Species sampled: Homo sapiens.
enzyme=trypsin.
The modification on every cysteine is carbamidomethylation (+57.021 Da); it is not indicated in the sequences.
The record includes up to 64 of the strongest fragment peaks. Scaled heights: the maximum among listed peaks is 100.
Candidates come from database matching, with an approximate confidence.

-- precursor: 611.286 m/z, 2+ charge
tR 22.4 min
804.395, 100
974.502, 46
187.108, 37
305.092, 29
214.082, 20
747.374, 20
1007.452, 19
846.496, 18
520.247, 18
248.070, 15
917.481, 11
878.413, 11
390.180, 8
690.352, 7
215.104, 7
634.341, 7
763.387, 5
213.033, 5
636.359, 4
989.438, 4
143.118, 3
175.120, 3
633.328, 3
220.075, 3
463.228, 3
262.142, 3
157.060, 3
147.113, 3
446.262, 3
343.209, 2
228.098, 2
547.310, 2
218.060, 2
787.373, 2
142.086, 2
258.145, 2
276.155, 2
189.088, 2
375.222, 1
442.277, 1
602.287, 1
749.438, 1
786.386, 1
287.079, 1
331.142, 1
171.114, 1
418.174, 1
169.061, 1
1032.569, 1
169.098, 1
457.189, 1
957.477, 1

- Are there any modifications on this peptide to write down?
  No, there is none to report.

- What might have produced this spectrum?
  SCGIGGGIGGGSSR
Est. probability: 0.99

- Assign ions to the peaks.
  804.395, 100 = y10
974.502, 46 = y12
187.108, 37 = unknown
305.092, 29 = b3
214.082, 20 = unknown
747.374, 20 = y9
1007.452, 19 = unknown
846.496, 18 = unknown
520.247, 18 = y6
248.070, 15 = b2
917.481, 11 = y11
878.413, 11 = unknown
390.180, 8 = a4
690.352, 7 = y8
215.104, 7 = unknown
634.341, 7 = unknown
763.387, 5 = unknown
213.033, 5 = unknown
636.359, 4 = unknown
989.438, 4 = unknown
143.118, 3 = internal-GI-CO
175.120, 3 = y1
633.328, 3 = y7
220.075, 3 = a2
463.228, 3 = y5
262.142, 3 = unknown
157.060, 3 = unknown
147.113, 3 = unknown
446.262, 3 = unknown
343.209, 2 = unknown
228.098, 2 = unknown
547.310, 2 = unknown
218.060, 2 = internal-CG
787.373, 2 = y10-NH3
142.086, 2 = unknown
258.145, 2 = unknown
276.155, 2 = unknown
189.088, 2 = unknown
375.222, 1 = unknown
442.277, 1 = unknown
602.287, 1 = unknown
749.438, 1 = unknown
786.386, 1 = y10-H2O
287.079, 1 = b3-H2O
331.142, 1 = internal-CGI
171.114, 1 = internal-GI
418.174, 1 = b4
169.061, 1 = unknown
1032.569, 1 = unknown
169.098, 1 = unknown
457.189, 1 = b5-H2O
957.477, 1 = y12-NH3

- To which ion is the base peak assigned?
  The annotation at m/z 804.395 is y10, which stands for the last 10 residues (GGGIGGGSSR), charge 1+.